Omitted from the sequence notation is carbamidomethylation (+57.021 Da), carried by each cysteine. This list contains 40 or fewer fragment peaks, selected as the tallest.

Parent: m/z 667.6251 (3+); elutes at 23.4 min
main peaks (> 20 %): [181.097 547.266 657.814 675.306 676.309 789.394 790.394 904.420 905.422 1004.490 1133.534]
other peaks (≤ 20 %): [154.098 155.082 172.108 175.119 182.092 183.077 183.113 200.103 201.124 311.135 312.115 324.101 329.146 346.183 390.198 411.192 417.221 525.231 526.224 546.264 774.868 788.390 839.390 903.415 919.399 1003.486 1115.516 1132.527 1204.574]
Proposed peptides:
1. YCECNRPGMSTAALNEK [highly likely, 90%]
PTMs: only the fixed ones
Monoisotopic mass: 1999.8550 Da
Error: -0.8 ppm
Intensity explained: 11%
Backbone bonds with an ion: 5 of 16
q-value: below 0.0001
Fragment assignments: {"390.198": "y3", "417.221": "y8²⁺", "774.868": "y14²⁺", "839.390": "y15²⁺", "919.399": "y16²⁺", "324.101": "b2", "1003.486": "y10-H2O"}

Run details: Proteolysis: trypsin. Peptides were fragmented with HCD.